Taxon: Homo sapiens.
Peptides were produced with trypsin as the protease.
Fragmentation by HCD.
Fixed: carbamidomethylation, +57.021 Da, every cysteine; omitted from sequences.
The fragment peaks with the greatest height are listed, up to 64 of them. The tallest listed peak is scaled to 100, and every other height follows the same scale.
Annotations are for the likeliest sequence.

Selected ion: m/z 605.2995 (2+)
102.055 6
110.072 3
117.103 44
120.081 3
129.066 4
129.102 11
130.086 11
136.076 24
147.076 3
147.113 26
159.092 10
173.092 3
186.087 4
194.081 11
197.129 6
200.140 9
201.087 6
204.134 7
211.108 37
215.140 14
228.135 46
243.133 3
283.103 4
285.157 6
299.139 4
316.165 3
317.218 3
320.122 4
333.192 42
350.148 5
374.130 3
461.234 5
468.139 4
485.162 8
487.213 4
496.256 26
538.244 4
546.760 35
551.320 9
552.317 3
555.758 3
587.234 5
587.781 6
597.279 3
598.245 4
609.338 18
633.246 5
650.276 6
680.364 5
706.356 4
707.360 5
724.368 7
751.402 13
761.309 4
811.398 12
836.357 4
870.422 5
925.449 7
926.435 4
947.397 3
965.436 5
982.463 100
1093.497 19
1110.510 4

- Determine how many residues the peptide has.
  It contains 10 residues.

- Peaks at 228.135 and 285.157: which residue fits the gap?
  Observed 57.022, residue mass 57.021, matched to glycine (G).

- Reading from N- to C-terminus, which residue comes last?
  Lysine, symbol K.

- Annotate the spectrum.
  - y1 +K, 147.113
- y2 +W, 333.192
- y3 +Y, 496.256
- y4 +L, 609.338
- y5 +D, 724.368
- y6 +S, 811.398
- y7 +N, 925.449
- y8 +G, 982.463
- b2 +VQ, 228.135
- b3 +G, 285.157
- y1-H2O, 129.102
- y1-NH3, 130.086
- y2-NH3, 316.165
- y5-H2O, 706.356
- y8-NH3, 965.436
- y9-NH3, 1093.497
- y9-H2O(2+), 546.760
- b2-NH3, 211.108
- a2, 200.140
- internal QG, 186.087
- internal YW, 350.148
- internal GNSD, 374.130
- immonium Y, 136.076
- immonium W, 159.092

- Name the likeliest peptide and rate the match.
  VQGNSDLYWK (0.99)

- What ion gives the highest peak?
  m/z 982.463 represents y8, namely the last 8 residues (GNSDLYWK), charge 1+.

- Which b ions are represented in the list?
  b2 and b3.

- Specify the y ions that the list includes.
  y1, y2, y3, y4, y5, y6, y7 and y8.

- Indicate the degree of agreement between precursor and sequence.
  Using the theoretical m/z of 605.2986, one obtains an error of +1.5 ppm.